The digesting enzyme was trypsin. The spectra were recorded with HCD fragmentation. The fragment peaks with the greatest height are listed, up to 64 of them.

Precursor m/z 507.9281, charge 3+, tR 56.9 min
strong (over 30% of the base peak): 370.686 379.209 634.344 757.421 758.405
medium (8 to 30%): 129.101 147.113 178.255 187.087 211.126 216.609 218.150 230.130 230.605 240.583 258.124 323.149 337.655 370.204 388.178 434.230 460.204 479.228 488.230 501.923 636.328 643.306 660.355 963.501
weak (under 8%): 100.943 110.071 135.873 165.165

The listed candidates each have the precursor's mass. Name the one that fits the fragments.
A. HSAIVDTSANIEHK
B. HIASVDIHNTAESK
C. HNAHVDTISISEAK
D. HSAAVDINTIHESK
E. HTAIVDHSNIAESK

The answer is C. b and y ions that find a matching peak: 1 for A, 2 for B, 11 for C, 1 for D and 3 for E.

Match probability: 0.99
Ion assignments:
y1 +K: 147.113
y2 +A: 218.150
y4 +SE: 434.230
y6 +SI: 634.344
y9 +DTI: 963.501
b3 +HNA: 323.149
b4 +H: 460.204
b4++: 230.605
b6++ +VD: 337.655
b7++ +T: 388.178
b9++ +IS: 488.230
y1-H2O: 129.101
b9-H2O++: 479.228
prec-H2O+++: 501.923
imm. H: 110.071